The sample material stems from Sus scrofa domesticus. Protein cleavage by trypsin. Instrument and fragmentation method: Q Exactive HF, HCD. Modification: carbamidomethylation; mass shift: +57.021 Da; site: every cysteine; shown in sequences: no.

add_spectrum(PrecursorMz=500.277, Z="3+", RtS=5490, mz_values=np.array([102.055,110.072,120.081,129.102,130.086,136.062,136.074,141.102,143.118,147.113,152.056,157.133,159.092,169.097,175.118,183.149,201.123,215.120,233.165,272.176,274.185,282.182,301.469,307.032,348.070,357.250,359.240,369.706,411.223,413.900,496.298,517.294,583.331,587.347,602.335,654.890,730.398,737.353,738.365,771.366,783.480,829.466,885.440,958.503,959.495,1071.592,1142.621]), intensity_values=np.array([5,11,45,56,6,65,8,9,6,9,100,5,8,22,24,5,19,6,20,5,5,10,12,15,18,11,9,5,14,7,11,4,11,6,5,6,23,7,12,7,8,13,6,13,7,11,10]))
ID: KMPALEVFSHALR
Est. probability: 99%
Mods: none | Molecular formula: C68H111N19O17S | Intensity explained: 31% | Cleavages seen: 10 of 12 | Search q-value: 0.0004 | Neutral mass: 1497.809 Da
Peak identities: y1 175.118, y3 359.240, y4 496.298, y5 583.331, y6 730.398, y7 829.466, y8 958.503, y9 1071.592, y10 1142.621, y11+++ 413.900, int. PAL 282.182, int. PALE 411.223, immonium E 102.055, immonium H 110.072, immonium F 120.081